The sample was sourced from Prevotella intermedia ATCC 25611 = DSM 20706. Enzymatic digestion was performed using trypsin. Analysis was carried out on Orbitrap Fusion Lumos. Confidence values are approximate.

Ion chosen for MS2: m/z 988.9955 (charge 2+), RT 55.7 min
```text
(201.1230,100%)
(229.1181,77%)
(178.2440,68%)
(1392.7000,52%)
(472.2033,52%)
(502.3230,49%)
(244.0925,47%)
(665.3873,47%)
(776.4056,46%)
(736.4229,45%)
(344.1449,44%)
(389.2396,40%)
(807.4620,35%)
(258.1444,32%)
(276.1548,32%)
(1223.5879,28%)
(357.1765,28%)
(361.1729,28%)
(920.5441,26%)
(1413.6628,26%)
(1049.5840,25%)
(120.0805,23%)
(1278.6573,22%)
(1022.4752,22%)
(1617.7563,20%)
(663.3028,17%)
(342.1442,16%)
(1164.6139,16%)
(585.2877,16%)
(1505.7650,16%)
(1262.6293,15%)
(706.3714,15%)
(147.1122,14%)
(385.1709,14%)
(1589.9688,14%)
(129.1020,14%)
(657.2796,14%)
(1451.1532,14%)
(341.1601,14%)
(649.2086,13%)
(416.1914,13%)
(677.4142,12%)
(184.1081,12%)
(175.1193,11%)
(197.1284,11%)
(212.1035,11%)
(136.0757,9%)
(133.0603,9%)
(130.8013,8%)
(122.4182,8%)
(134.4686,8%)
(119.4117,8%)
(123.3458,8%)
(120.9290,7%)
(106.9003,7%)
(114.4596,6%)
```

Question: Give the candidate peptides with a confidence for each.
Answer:
1. DIDQLNNDELAAYLLEK - high

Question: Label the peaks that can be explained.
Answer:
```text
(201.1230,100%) [a(2)]
(229.1181,77%) [b(2)]
(178.2440,68%) [n/a]
(1392.7000,52%) [y(12)]
(472.2033,52%) [b(4)]
(502.3230,49%) [y(4)]
(244.0925,47%) [int(DQ)]
(665.3873,47%) [y(5)]
(776.4056,46%) [n/a]
(736.4229,45%) [y(6)]
(344.1449,44%) [b(3)]
(389.2396,40%) [y(3)]
(807.4620,35%) [y(7)]
(258.1444,32%) [y(2)-H2O]
(276.1548,32%) [y(2)]
(1223.5879,28%) [n/a]
(357.1765,28%) [int(IDQ)]
(361.1729,28%) [n/a]
(920.5441,26%) [y(8)]
(1413.6628,26%) [n/a]
(1049.5840,25%) [y(9)]
(120.0805,23%) [n/a]
(1278.6573,22%) [y(11)]
(1022.4752,22%) [n/a]
(1617.7563,20%) [n/a]
(663.3028,17%) [n/a]
(342.1442,16%) [n/a]
(1164.6139,16%) [y(10)]
(585.2877,16%) [b(5)]
(1505.7650,16%) [n/a]
(1262.6293,15%) [n/a]
(706.3714,15%) [n/a]
(147.1122,14%) [y(1)]
(385.1709,14%) [n/a]
(1589.9688,14%) [n/a]
(129.1020,14%) [y(1)-H2O]
(657.2796,14%) [n/a]
(1451.1532,14%) [n/a]
(341.1601,14%) [n/a]
(649.2086,13%) [n/a]
(416.1914,13%) [n/a]
(677.4142,12%) [n/a]
(184.1081,12%) [n/a]
(175.1193,11%) [n/a]
(197.1284,11%) [n/a]
(212.1035,11%) [n/a]
(136.0757,9%) [imm Y]
(133.0603,9%) [n/a]
(130.8013,8%) [n/a]
(122.4182,8%) [n/a]
(134.4686,8%) [n/a]
(119.4117,8%) [n/a]
(123.3458,8%) [n/a]
(120.9290,7%) [n/a]
(106.9003,7%) [n/a]
(114.4596,6%) [n/a]
```